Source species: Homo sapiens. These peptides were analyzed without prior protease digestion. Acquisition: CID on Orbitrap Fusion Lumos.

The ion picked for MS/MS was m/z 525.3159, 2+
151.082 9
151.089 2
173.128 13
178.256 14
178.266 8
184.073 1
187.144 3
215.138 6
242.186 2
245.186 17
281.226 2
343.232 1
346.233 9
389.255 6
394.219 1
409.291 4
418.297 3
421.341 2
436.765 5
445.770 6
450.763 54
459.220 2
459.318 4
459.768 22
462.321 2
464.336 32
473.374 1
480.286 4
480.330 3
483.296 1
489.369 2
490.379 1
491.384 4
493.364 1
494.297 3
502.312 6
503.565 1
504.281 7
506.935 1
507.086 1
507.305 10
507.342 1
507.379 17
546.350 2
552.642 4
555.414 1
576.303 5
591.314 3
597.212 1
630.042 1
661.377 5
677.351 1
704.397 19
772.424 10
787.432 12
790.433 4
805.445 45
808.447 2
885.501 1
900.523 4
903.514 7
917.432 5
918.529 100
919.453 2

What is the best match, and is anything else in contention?
- KLFDSLTLL (confidence 0.99)

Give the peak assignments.
mz,ion
187.144,int(LT-CO)
215.138,int(LT)
242.186,b2
245.186,y2
346.233,y3
389.255,b3
394.219,b7-H2O++
450.763,b8-H2O++
459.318,y4
459.768,b8++
504.281,b4
546.350,y5
591.314,b5
661.377,y6
704.397,b6
787.432,b7-H2O
790.433,y7-H2O
805.445,b7
808.447,y7
900.523,b8-H2O
903.514,y8-H2O
918.529,b8

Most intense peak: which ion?
The ion observed at m/z 918.529 is b8. It represents the first 8 residues (KLFDSLTL), charge 1+.